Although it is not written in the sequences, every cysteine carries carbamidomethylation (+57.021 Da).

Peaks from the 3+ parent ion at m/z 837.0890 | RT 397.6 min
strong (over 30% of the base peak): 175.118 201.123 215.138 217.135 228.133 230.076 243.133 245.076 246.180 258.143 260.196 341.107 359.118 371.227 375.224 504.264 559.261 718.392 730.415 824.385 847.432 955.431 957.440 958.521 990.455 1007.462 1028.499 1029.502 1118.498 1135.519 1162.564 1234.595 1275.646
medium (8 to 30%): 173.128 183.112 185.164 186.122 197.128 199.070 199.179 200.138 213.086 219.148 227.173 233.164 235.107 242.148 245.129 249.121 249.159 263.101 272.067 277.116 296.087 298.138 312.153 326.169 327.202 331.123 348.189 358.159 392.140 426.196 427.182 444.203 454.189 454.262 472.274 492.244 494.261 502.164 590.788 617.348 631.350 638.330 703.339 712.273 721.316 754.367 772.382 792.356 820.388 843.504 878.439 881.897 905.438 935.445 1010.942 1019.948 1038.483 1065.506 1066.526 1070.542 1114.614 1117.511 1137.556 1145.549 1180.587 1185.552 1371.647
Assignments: 260.196 is y2 +LK, 375.224 is y3 +D, 504.264 is y4 +E, 617.348 is y5 +L, 718.392 is y6 +T, 847.432 is y7 +E, 1007.462 is y8 +C, 1135.519 is y9 +Q, 1234.595 is y10 +V, 258.143 is b3 +SGI, 371.227 is b4 +L, 472.274 is b5 +T, 772.382 is b8 +QGD, 935.445 is b9 +Y, 1162.564 is b11 +LN, 1275.646 is b12 +L, 990.455 is y8-NH3, 1117.511 is y9-H2O, 1118.498 is y9-NH3, 559.261 is y9-H2O++, 454.262 is b5-H2O, 754.367 is b8-H2O, 1145.549 is b11-NH3, 327.202 is internal NLV, 358.159 is internal LED
Top candidate: SGILTQGDYLNLVQCETLEDLK (99%)
Molecular formula: C108H177N27O39S
Calculated monoisotopic mass: 2508.2418 Da
Explained intensity: 35%
Cleavages seen: 15 of 21

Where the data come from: The sample was taken from Trichoplax sp. H2. Metaproteomics of whole Trichoplax H2 animals hosting two intracellular bacterial symbionts. Pooled samples of 10 or 30 individuals were analysed to characterise symbiont physiology. No experimental contrast between conditions is designed. Recorded for this sample: material: whole animals. Protease used: trypsin. How were the spectra acquired? On Q Exactive, using HCD.